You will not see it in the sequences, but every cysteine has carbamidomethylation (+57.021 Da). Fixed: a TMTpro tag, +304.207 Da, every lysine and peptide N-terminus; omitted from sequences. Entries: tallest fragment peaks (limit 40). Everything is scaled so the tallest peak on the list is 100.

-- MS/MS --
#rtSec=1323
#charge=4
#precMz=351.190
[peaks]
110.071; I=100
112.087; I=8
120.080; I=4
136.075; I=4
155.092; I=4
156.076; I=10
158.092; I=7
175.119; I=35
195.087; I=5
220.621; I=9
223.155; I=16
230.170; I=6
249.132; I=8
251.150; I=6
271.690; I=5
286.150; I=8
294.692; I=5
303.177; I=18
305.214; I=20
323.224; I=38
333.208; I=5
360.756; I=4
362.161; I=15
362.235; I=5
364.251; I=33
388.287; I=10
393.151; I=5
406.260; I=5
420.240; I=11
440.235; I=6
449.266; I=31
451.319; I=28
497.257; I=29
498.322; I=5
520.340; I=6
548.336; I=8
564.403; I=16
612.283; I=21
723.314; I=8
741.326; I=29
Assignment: LSGVEDGHQR (prob. 99%)
Modified residues: only the fixed ones
Molecular formula: C52[13C]7H97N17[15N]2O20
Calculated mass: 1400.7333 Da
Bond coverage: 6 of 9
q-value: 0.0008
Protein match: Collagen alpha-1(XV) chain (COL15A1, P39059)
Location: 124-133
Precursor neutral mass: 1400.731 Da
Explained peaks: 110.071 is immonium H | 112.087 is immonium R-NH3 | 158.092 is y1-NH3 | 175.119 is y1 | 195.087 is internal GH | 220.621 is y3^2 | 249.132 is y4^2 | 286.150 is y2-NH3 | 303.177 is y2 | 305.214 is cleaved tag | 362.161 is y6-H2O^2 | 440.235 is y3 | 497.257 is y4 | 612.283 is y5 | 723.314 is y6-H2O | 741.326 is y6

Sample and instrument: The sample derives from Homo sapiens. The protease used was trypsin. Measured on Orbitrap Exploris 480 (HCD).